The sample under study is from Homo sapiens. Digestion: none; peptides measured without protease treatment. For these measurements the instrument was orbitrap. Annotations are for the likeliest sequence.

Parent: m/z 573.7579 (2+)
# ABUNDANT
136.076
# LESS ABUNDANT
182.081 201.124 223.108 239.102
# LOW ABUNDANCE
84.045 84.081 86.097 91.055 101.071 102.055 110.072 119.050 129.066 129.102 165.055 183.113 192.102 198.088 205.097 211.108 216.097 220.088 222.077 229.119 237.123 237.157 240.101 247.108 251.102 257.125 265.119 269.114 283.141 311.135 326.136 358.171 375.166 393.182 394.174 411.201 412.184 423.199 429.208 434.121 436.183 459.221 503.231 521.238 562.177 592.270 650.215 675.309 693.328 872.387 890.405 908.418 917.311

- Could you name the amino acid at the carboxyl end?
  G = glycine.

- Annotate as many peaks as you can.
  [(84.045, "Imm-Q-17"), (101.071, "Imm-Q"), (136.076, "Imm-Y"), (198.088, "QS-18 internal"), (216.097, "QS internal"), (223.108, "SY-28 internal"), (237.123, "a2"), (239.102, "y2"), (247.108, "b2-18"), (251.102, "SY internal"), (257.125, "QQ internal"), (265.119, "b2"), (326.136, "y3"), (358.171, "TQQ internal"), (375.166, "b3-18"), (393.182, "b3"), (429.208, "TQQA internal"), (436.183, "y4-18"), (503.231, "b4-18"), (521.238, "b4"), (592.270, "b5"), (675.309, "b6-18"), (693.328, "b6"), (890.405, "b8-18"), (908.418, "b8")]

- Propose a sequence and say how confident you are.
  YTQQATQSYG, 99%

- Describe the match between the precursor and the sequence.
  The error is +2.0 ppm, given a calculated m/z of 573.7567.

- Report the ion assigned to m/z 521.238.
  m/z 521.238, ion b4, the first 4 residues (YTQQ), charge 1+.

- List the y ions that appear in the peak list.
  y2 and y3.